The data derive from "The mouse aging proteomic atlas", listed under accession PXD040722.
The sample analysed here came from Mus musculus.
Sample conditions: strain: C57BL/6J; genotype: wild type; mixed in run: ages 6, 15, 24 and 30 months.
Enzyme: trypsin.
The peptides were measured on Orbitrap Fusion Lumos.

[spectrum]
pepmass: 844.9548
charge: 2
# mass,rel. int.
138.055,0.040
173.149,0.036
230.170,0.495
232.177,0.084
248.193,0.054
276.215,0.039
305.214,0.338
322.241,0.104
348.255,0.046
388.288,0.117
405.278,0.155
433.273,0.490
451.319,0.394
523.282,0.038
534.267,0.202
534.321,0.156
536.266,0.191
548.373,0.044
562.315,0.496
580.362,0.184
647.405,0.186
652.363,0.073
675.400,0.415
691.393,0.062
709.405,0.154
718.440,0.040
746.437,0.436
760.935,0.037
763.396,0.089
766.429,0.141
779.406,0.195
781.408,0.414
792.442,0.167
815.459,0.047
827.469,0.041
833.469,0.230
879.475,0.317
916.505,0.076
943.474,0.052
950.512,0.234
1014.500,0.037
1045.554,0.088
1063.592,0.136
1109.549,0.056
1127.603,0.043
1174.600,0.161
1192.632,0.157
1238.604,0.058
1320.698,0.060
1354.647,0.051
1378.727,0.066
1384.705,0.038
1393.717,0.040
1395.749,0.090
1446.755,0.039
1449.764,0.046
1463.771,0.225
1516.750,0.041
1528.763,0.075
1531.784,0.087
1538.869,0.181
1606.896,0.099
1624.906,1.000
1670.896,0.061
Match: [+304.2071]-QELASM[+15.9949]EEK[+304.2071]
Confidence: 99%
Chemical formula: C59[13C]14H123N13[15N]4O25S | Calculated mass: 1687.8948 Da | Mass error: +0.2 ppm | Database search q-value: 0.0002 | Neutral mass: 1687.895 Da | Residues whose order the peaks leave open: none
Peak annotations: 451.319 -> y1, 580.362 -> y2, 709.405 -> y3, 943.474 -> y5, 1014.500 -> y6, 1127.603 -> y7, 433.273 -> b1, 562.315 -> b2, 675.400 -> b3, 746.437 -> b4, 833.469 -> b5, 1109.549 -> b7, 691.393 -> y3-H2O, 792.442 -> y4-CH4SO, 879.475 -> y5-CH4SO, 950.512 -> y6-CH4SO, 1063.592 -> y7-CH4SO, 1192.632 -> y8-CH4SO, 815.459 -> b5-H2O, 916.505 -> b6-CH4SO, 1045.554 -> b7-CH4SO, 405.278 -> a1, 534.321 -> a2, 647.405 -> a3, 718.440 -> a4, 305.214 -> intact tag